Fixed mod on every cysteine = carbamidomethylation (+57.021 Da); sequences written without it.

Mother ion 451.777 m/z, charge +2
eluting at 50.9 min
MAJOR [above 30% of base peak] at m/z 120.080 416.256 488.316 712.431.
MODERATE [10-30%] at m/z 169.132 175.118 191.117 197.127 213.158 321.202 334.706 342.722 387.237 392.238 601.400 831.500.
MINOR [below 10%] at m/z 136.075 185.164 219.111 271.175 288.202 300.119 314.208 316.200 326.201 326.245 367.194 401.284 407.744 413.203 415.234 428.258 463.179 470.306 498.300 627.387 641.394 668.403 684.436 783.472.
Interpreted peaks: 120.080: Imm-F | 488.316: y4 | 416.256: y7(2+) | 387.237: a4 | 342.722: y6(2+) | 601.400: y5 | 831.500: y7 | 175.118: y1 | 197.127: T(-18.01)L internal | 169.132: T(-18.01)L-28 internal | 191.117: a2 | 684.436: y6 | 401.284: y3 | 288.202: y2 | 271.175: y2-17 | 415.234: b4 | 407.744: y7-17(2+) | 219.111: b2 | 470.306: y4-18 | 314.208: LSL internal
Putative IDs:
1. AFT(-18.01)LSLLR	probable, 90%
Modified residues: dehydration on T3
Theoretical neutral mass: 901.5385 Da
Backbone bonds with an ion: 7 of 7
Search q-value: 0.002
Taxon: Caenorhabditis elegans
Observed mass: 901.539 Da
Order not shown by the fragments: none

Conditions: organism=Caenorhabditis elegans. Sample details: material: embryos; treatment: heat stress (26 °C); extract: GFP-Trap immunoprecipitation. The protease here was trypsin. The fragmentation method was HCD, and the measurements were made on Orbitrap Exploris 480.